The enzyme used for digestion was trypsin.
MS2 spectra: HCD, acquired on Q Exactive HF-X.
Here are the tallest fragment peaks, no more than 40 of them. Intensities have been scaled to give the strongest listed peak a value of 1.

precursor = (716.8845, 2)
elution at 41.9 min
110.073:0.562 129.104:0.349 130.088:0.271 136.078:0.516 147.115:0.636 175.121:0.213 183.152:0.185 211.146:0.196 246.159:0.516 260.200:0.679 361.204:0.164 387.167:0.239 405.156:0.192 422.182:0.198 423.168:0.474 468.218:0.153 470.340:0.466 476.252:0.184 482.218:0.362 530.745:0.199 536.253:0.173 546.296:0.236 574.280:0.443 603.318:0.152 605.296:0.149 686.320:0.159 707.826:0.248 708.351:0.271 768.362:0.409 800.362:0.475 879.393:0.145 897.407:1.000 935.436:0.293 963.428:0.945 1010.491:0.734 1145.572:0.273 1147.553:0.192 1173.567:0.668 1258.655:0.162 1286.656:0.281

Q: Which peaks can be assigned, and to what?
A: 147.115 y1 +K, 260.200 y2 +I, 470.340 y4 +PI, 387.167 b3 +RDD, 686.320 b6 +LGE, 800.362 b7 +N, 963.428 b8 +Y, 482.218 b8^2+, 530.745 b9^2+ +P, 1173.567 b10 +I, 1286.656 b11 +I, 129.104 y1-18, 130.088 y1-17, 1258.655 y11-18, 935.436 a8, 1145.572 a10, 183.152 int PI-28, 211.146 int PI, 136.078 Y immonium

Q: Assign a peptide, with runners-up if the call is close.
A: RDDLGENYPIIK - 99%

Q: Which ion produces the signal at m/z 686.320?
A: Ion: b6. m/z: 686.320. Corresponds to the first 6 residues (RDDLGE), charge 1+.

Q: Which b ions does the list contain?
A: b3, b6, b7, b8, b9, b10 and b11.